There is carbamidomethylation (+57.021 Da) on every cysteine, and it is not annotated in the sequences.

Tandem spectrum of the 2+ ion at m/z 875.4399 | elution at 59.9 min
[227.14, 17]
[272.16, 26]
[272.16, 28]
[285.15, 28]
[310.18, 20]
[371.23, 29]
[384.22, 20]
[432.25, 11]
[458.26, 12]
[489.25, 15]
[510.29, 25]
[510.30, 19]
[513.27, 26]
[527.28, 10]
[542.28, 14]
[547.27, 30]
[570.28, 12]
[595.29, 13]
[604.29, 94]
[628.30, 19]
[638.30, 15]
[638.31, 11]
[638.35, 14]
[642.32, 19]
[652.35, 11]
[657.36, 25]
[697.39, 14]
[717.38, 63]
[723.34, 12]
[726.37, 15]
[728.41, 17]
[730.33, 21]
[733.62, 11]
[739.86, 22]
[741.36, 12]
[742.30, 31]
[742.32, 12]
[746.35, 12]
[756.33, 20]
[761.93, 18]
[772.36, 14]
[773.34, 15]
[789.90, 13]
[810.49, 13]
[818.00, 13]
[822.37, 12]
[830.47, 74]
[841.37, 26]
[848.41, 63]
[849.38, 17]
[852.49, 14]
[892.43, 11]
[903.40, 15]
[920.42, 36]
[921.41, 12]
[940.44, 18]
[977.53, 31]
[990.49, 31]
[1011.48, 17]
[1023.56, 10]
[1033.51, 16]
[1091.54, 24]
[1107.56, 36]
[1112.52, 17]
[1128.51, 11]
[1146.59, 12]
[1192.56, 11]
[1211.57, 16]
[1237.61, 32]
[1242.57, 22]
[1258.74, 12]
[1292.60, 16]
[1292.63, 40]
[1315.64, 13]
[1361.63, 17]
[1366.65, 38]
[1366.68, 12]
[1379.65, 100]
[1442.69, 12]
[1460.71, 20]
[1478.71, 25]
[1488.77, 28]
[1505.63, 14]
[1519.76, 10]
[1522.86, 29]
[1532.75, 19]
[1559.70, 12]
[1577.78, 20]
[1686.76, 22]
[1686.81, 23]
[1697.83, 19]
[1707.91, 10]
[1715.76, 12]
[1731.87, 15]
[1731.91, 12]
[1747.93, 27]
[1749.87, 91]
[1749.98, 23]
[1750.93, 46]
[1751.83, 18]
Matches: {"ANVVEEMFLIGDVEGK": "99%"}
PTMs: none
Theoretical neutral mass: 1748.8655 Da
Matched intensity: 31%
Bonds covered: 10 of 15
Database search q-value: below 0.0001
Neutral mass: 1748.865 Da
Assignments:
ion	m/z
y6+	604.29
prec+	1749.87
y8+	830.47
y7+	717.38
y12+	1366.65
b8+	920.42
y11+	1237.61
y9+	977.53
y5+	547.27
b3+	285.15
b5+	513.27
y10-NH3+	1091.54
b4+	384.22
b7-NH3+	756.33
b6+	642.32
b9+	1033.51
b8-NH3+	903.40
b7+	773.34
b10+	1146.59
a8+	892.43
y4+	432.25

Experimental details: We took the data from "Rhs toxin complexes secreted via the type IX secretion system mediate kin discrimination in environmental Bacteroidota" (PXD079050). Sample origin: Chryseobacterium nematophagum. The sample: material: culture supernatant (secreted proteins); time: overnight culture; extract: TCA precipitation. Protease used: trypsin. Measured on timsTOF HT.